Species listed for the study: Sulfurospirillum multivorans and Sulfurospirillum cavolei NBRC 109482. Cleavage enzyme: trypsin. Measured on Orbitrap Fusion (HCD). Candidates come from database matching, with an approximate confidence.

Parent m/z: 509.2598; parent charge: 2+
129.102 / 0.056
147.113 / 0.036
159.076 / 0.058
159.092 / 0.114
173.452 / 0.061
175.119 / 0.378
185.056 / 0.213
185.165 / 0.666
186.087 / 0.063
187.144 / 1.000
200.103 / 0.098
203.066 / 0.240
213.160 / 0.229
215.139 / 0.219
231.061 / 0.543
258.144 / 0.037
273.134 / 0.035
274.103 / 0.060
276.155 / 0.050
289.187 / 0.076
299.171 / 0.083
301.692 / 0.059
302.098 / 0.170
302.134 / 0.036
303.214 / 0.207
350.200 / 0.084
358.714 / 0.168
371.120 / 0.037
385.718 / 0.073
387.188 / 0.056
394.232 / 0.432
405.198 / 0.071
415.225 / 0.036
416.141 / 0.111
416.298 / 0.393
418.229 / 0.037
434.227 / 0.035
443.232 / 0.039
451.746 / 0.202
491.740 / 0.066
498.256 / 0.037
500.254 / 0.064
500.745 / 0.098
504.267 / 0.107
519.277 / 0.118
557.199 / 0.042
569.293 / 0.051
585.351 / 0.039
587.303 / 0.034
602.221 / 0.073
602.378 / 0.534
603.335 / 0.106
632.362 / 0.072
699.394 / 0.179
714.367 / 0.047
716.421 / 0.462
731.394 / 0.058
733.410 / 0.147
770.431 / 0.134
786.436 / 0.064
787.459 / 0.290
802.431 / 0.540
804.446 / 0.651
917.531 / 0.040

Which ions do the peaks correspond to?
159.09 W immonium
175.12 y1
186.09 int(AN)
203.07 a2
231.06 b2
274.10 a3
301.69 y4 2+
302.10 b3
303.21 y2
350.20 y5-NH3 2+
358.71 y5 2+
385.72 y6-NH3 2+
394.23 y6 2+
416.14 b4
416.30 y3
443.23 y7-NH3 2+
451.75 y7 2+
500.25 parent-H2O 2+
500.75 parent-NH3 2+
585.35 y4-NH3
602.22 b5
602.38 y4
699.39 y5-NH3
716.42 y5
770.43 y6-NH3
787.46 y6

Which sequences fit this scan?
DDANWLKR
Estimated probability: 0.99
Other contenders: none close
Likely co-fragmented peptide: VIATITEAAK [z=2] - y1 147.11, b2 213.16, y3 289.19, y4 418.23, y5 519.28, y6 632.36, y7 733.41, y8 804.45, y9 917.53